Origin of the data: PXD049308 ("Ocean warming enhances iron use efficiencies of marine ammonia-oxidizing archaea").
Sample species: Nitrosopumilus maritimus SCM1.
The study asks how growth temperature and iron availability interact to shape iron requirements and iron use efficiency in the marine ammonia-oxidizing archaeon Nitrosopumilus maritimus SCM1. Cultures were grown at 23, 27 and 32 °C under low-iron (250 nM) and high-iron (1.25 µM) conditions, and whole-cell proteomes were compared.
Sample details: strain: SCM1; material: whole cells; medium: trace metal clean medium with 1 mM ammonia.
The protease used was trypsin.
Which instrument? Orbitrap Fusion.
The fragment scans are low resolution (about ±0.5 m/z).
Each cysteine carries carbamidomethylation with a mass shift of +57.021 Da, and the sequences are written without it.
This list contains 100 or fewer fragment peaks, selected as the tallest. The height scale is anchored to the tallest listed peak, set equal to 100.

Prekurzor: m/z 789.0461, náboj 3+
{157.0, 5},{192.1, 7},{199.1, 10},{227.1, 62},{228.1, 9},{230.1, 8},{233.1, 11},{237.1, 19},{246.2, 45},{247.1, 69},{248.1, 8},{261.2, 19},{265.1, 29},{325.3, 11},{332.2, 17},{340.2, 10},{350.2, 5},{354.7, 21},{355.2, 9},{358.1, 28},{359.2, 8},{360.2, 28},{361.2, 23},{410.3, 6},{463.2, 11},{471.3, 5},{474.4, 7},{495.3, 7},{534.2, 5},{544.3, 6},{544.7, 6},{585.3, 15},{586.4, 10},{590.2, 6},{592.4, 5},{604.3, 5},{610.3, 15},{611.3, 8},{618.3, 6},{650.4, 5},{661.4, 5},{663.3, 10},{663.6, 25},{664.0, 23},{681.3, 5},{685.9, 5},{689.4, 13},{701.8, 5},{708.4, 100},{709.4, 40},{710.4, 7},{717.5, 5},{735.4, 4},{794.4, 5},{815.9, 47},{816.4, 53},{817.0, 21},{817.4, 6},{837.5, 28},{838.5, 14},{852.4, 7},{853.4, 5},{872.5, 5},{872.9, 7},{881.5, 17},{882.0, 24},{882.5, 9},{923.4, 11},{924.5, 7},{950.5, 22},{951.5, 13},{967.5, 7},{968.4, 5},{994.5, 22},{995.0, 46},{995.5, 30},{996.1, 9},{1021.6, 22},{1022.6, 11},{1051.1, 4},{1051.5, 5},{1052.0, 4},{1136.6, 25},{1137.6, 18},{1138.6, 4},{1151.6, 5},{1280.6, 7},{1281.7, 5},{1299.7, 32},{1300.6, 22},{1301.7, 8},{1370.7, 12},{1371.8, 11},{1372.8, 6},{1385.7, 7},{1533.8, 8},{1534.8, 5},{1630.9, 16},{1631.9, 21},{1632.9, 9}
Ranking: {"YTLPEMPYAYDALEPHIDAR": 0.99}
Mods: none
Chemical formula: C108H157N25O33S
Intensity explained: 52%
Bond coverage: 14 of 19
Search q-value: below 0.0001
Source protein: Superoxide dismutase (Nmar_0394, A9A591)
Taxon: Nitrosopumilus maritimus
Measured neutral mass: 2364.116 Da
What each peak is: 246.2 y2, 361.2 y3, 474.4 y4, 708.4 y6, 354.7 y6++, 837.5 y7, 950.5 y8, 1021.6 y9, 1136.6 y10, 1299.7 y11, 650.4 y11++, 1370.7 y12, 685.9 y12++, 1533.8 y13, 1630.9 y14, 815.9 y14++, 881.5 y15++, 1051.1 y18++, 265.1 b2, 604.3 b5, 735.4 b6, 995.5 b8, 872.5 y15-H2O++, 247.1 b2-H2O, 360.2 b3-H2O, 237.1 a2, 350.2 a3, 967.5 a8, 663.6 y17+++ or b11-H2O++, 709.4 y6 isotope, 838.5 y7 isotope, 951.5 y8 isotope, 1022.6 y9 isotope, 1137.6 y10 isotope, 1300.6 y11 isotope, 1371.8 y12 isotope, 1534.8 y13 isotope